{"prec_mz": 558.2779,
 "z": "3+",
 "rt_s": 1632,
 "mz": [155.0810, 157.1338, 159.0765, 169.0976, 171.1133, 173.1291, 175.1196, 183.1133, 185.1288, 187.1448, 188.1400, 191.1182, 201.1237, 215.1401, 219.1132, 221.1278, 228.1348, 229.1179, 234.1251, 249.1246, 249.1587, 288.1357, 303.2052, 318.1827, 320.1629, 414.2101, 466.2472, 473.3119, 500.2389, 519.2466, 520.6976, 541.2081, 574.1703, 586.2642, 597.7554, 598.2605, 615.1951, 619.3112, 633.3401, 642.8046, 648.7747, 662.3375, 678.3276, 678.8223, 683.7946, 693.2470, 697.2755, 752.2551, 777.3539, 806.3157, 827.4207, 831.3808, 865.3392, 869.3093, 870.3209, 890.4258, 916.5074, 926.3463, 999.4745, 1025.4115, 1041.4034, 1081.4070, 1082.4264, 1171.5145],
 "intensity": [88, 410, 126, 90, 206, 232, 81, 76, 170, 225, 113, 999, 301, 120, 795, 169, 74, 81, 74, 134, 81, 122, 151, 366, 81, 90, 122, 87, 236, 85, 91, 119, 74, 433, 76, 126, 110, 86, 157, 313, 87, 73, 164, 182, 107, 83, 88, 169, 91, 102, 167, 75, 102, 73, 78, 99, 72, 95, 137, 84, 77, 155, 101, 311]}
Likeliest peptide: AFVAIGDGN[Deamidated]GHC[Carbamidomethyl]GLGVK
Confidence: 0.98
Not ruled out: none
Cleavages seen: 9 of 16
Ion assignments: {"303.2052": "y3", "473.3119": "y5", "633.3401": "y6", "827.4207": "y8", "414.2101": "y8 2+", "999.4745": "y10", "500.2389": "y10 2+", "1171.5145": "y12", "586.2642": "y12 2+", "642.8046": "y13 2+", "678.3276": "y14 2+", "219.1132": "b2", "318.1827": "b3", "191.1182": "a2", "157.1338": "AI-CO internal", "171.1133": "VA internal", "185.1288": "AI internal", "228.1348": "GLG internal"}

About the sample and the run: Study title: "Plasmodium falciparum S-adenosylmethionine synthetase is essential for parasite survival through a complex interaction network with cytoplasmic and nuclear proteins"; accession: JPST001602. Peptides were generated by digestion with trypsin. Fragmentation: HCD.